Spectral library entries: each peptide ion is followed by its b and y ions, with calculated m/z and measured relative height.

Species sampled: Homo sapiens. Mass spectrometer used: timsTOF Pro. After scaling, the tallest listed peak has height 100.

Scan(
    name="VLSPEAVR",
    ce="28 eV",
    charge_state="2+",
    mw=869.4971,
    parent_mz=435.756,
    peakList=[(571.320, 100, "y5"), (658.352, 83, "y6"), (345.224, 50, "y3"), (771.436, 40, "y7"), (474.267, 31, "y4")]
)

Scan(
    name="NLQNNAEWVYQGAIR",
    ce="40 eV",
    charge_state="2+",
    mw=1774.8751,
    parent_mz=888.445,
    peakList=[(806.452, 100, "y7"), (356.193, 80, "b3"), (1420.697, 72, "y12"), (655.316, 67, "b6"), (1192.611, 66, "y10"), (544.320, 64, "y5"), (992.531, 61, "y8"), (416.262, 56, "y4"), (584.279, 55, "b5"), (707.383, 42, "y6"), (1232.569, 39, "b10"), (1069.506, 36, "b9"), (359.240, 28, "y3"), (1121.574, 8, "y9")]
)

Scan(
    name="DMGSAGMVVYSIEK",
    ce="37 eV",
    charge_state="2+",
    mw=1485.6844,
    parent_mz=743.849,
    peakList=[(476.271, 100, "y4"), (304.096, 80, "b3"), (247.075, 73, "b2"), (276.155, 71, "y2"), (1240.624, 71, "y12"), (389.239, 66, "y3"), (837.472, 62, "y7"), (519.187, 58, "b6"), (639.335, 57, "y5"), (1096.571, 52, "y10"), (391.128, 47, "b4"), (968.512, 47, "y8"), (749.296, 45, "b8"), (738.403, 40, "y6"), (1183.603, 35, "y11"), (1025.534, 26, "y9"), (848.364, 20, "b9")]
)

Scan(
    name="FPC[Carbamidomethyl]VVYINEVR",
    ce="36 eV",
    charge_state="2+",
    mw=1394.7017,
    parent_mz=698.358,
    peakList=[(793.420, 100, "y6"), (405.159, 69, "b3"), (517.273, 64, "y4"), (991.557, 54, "y8"), (403.230, 53, "y3"), (504.228, 43, "b4"), (630.357, 31, "y5"), (1151.588, 31, "y9"), (892.489, 24, "y7")]
)

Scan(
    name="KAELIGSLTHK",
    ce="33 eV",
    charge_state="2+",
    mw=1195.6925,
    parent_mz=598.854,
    peakList=[(442.266, 100, "b4"), (755.441, 98, "y7"), (913.535, 92, "b9"), (612.372, 89, "b6"), (642.357, 85, "y6"), (585.336, 70, "y5"), (1068.605, 55, "y10"), (699.404, 53, "b7"), (385.219, 50, "y3"), (1050.594, 48, "b10"), (868.525, 41, "y8"), (997.568, 41, "y9")]
)

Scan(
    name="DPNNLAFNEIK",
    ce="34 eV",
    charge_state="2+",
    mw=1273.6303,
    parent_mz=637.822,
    peakList=[(625.294, 100, "b6"), (721.388, 98, "y6"), (441.173, 85, "b4"), (327.130, 62, "b3"), (834.472, 60, "y7"), (650.351, 48, "y5"), (1062.558, 45, "y9"), (772.362, 41, "b7"), (554.257, 34, "b5"), (886.405, 30, "b8"), (948.515, 20, "y8"), (503.282, 19, "y4"), (1015.448, 6, "b9")]
)

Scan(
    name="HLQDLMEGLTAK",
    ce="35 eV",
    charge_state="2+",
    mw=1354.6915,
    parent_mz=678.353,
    peakList=[(924.424, 100, "b8"), (1105.556, 87, "y10"), (749.386, 84, "y7"), (607.320, 79, "b5"), (738.360, 75, "b6"), (494.236, 66, "b4"), (867.403, 64, "b7"), (251.150, 59, "b2"), (432.282, 59, "y4"), (1209.593, 50, "b11"), (489.303, 50, "y5"), (618.346, 48, "y6"), (218.150, 41, "y2"), (319.198, 40, "y3"), (1218.640, 40, "y11"), (379.209, 40, "b3"), (977.497, 39, "y9"), (862.470, 35, "y8"), (1037.508, 26, "b9"), (1138.556, 25, "b10")]
)

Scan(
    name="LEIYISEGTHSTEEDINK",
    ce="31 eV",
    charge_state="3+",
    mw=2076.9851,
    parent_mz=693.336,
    peakList=[(861.894, 100, "y15^2"), (243.134, 91, "b2"), (780.363, 78, "y14^2"), (723.821, 71, "y13^2"), (615.784, 67, "y11^2"), (356.218, 57, "b3"), (1446.634, 42, "y13"), (618.309, 40, "y5"), (982.958, 39, "y17^2"), (918.437, 35, "y16^2"), (1230.560, 32, "y11"), (1173.538, 5, "y10")]
)

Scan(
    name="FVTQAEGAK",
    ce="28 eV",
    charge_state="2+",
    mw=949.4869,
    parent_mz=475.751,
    peakList=[(704.357, 100, "y7"), (803.426, 42, "y8"), (275.171, 36, "y3"), (476.250, 26, "b4"), (404.214, 24, "y4"), (603.310, 19, "y6"), (475.251, 14, "y5")]
)

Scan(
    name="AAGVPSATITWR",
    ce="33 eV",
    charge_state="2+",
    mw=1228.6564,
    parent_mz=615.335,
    peakList=[(931.500, 100, "y8"), (747.415, 26, "y6"), (676.378, 15, "y5"), (834.447, 15, "y7"), (200.103, 15, "b3"), (462.246, 11, "y3"), (575.330, 8, "y4"), (299.171, 7, "b4"), (1158.627, 6, "y11"), (396.224, 6, "b5"), (1087.589, 6, "y10"), (655.341, 5, "b8"), (361.198, 5, "y2"), (554.293, 4, "b7"), (869.473, 4, "b10"), (1030.568, 2, "y9")]
)

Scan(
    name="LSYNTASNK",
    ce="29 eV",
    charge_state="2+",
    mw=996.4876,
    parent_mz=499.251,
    peakList=[(884.411, 100, "y8"), (797.379, 82, "y7"), (634.315, 61, "y6"), (419.225, 48, "y4"), (348.188, 42, "y3"), (579.277, 36, "b5"), (364.187, 33, "b3"), (650.314, 23, "b6"), (520.273, 22, "y5")]
)

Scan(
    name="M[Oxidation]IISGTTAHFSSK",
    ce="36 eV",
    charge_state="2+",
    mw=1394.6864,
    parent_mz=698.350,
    peakList=[(1022.490, 100, "y10"), (935.458, 87, "y9"), (261.127, 80, "b2"), (1135.574, 68, "y11"), (878.437, 46, "y8"), (374.211, 45, "b3"), (468.245, 36, "y4"), (777.389, 27, "y7"), (605.304, 14, "y5")]
)